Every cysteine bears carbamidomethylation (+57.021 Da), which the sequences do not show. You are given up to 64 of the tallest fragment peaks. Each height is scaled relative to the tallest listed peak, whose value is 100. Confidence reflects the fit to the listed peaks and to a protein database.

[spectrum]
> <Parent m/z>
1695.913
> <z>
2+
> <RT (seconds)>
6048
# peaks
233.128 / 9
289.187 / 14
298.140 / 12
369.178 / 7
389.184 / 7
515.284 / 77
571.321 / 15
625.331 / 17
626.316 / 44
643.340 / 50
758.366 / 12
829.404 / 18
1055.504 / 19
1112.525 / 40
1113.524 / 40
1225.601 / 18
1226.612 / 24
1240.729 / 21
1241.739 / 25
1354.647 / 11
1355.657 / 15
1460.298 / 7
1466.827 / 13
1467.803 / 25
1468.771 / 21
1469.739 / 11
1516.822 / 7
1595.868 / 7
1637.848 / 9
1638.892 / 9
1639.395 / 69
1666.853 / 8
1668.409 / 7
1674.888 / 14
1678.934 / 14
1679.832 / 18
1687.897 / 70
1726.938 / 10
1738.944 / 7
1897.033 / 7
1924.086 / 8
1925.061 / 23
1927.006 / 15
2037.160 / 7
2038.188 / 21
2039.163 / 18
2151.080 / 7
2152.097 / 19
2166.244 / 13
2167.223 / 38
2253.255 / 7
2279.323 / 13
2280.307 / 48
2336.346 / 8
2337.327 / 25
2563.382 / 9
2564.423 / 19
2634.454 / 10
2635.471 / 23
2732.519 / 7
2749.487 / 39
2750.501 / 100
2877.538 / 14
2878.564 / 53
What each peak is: y(3) (289.187) | y(5) (515.284) | y(6) (643.340) | y(7) (758.366) | y(8) (829.404) | y(10) (1055.504) | y(11) (1112.525) | y(12) (1225.601) | y(13) (1354.647) | y(21) (2151.080) | b(12) (1240.729) | b(14) (1466.827) | b(19) (1924.086) | b(20) (2037.160) | b(21) (2166.244) | b(22) (2279.323) | b(23) (2336.346) | y(6)-H2O (625.331) | y(6)-NH3 (626.316) | internal PEA (298.140) | internal PEAA (369.178) | y(11) 13C (1113.524) | y(12) 13C (1226.612) | b(12) 13C (1241.739) | y(13) 13C (1355.657) | y(21) 13C (2152.097)
Best match: DSGTLTLGLLLRPEGLTSVLELGPEADQPEAAK, 90%
Elemental formula: C148H248N38O52; Calculated mass: 3389.7930 Da; Bonds covered: 12 of 32; Neutral mass: 3389.811 Da; Residues the ladder does not order: D1-R12, P13-E14, G15-V19, P24-E25, P29-E30, A31-K33

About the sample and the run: Species sampled: Homo sapiens. Recorded for this sample: material: anti-Flag immunoprecipitate from whole-cell lysate; extract: Flag affinity pull-down, SDS-PAGE gel bands. The proteins were cleaved with trypsin. The peptide ions were fragmented by HCD; the mass spectrometer was Q Exactive HF.